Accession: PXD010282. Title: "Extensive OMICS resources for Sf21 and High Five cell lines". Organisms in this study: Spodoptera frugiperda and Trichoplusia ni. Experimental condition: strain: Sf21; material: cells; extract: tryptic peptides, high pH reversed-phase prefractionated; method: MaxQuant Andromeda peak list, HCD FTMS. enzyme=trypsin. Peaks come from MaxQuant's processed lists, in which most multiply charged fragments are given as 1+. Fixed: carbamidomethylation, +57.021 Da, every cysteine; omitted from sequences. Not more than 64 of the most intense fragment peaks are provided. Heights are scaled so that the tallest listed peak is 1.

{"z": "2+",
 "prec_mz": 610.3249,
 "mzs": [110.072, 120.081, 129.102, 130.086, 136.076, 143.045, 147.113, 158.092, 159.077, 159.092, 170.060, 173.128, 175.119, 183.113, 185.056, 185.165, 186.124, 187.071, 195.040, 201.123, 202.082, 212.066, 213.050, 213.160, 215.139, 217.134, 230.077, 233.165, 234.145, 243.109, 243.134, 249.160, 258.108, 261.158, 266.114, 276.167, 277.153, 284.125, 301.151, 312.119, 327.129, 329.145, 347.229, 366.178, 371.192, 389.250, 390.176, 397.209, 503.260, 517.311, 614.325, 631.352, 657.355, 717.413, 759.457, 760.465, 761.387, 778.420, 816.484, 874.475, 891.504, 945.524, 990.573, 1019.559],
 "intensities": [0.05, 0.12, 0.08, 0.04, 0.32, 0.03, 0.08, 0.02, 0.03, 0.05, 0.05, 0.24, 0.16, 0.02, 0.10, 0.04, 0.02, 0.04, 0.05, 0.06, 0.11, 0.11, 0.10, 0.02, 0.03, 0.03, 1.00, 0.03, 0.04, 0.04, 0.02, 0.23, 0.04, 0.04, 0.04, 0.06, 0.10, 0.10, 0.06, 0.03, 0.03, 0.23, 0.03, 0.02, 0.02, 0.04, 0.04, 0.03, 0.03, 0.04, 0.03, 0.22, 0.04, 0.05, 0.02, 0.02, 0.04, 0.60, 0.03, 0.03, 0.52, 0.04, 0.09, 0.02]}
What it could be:
1. DNVLFNQLTR | 99%
Backbone bonds with an ion: 8 of 9
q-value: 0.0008
Residues whose order the peaks leave open: D1-N2
Peaks accounted for:
120.081,Imm-F
158.092,y(1)-17
175.119,y(1)
185.165,internal VL-28
202.082,a(2)
212.066,b(2)-18
213.050,b(2)-17
213.160,internal VL
215.139,internal LT
230.077,b(2)
233.165,internal LF-28
243.109,internal NQ
261.158,internal LF
276.167,y(2)
301.151,a(3)
312.119,b(3)-17
329.145,b(3)
389.250,y(3)
390.176,internal FNQ
503.260,internal LFNQ
517.311,y(4)
614.325,y(5)-17
631.352,y(5)
761.387,y(6)-17
778.420,y(6)
874.475,y(7)-17
891.504,y(7)
990.573,y(8)